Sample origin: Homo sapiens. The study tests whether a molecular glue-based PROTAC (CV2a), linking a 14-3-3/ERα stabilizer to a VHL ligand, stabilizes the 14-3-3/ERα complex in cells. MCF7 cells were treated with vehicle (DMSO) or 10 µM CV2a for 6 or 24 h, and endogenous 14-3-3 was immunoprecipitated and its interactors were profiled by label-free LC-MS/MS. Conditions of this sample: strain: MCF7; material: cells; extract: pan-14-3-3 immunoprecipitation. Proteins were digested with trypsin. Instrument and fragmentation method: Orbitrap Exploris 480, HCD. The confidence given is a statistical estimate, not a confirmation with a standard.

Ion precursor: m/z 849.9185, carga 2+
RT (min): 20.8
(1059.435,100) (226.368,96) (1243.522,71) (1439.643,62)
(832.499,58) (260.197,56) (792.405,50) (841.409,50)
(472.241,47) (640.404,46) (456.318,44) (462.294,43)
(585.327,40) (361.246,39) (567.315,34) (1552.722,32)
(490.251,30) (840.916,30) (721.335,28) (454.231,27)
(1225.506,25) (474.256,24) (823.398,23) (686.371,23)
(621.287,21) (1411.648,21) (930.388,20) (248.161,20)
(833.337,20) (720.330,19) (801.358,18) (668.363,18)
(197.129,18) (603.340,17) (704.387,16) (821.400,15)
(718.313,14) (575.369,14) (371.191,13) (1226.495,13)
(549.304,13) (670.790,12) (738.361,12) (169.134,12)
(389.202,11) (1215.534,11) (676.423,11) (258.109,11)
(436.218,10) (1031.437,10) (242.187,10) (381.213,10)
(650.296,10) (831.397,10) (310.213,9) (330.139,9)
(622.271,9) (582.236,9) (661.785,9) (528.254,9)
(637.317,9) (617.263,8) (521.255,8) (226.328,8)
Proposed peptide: DRQQGSEEEPSPVLK
Estimated confidence: 99%
PTMs: none
Error: +0.2 ppm
Intensity explained: 49%
Bond coverage: 9 of 14
Protein: Synaptotagmin-like protein 2 (SYTL2, Q9HCH5)
Organism: Homo sapiens
Precursor neutral mass: 1697.822 Da
Residues whose order the peaks leave open: R2-Q4, G5-E7, P10-S11
Assigned peaks:
ion	m/z
int(PV-CO)	169.134
int(PV)	197.129
y2-H2O+	242.187
y2+	260.197
int(PVL)	310.213
int(PSPV)	381.213
y4+	456.318
b4+	528.254
b11++	622.271
y6+	640.404
b12-H2O++	661.785
b12++	670.790
b13++	720.330
y14++	792.405
b7+	801.358
precursor-H2O++	840.916
precursor-NH3++	841.409
b8+	930.388
a9+	1031.437
b9+	1059.435
a11+	1215.534
b11-H2O+	1225.506
b11-NH3+	1226.495
b11+	1243.522
a13+	1411.648
b13+	1439.643
b14+	1552.722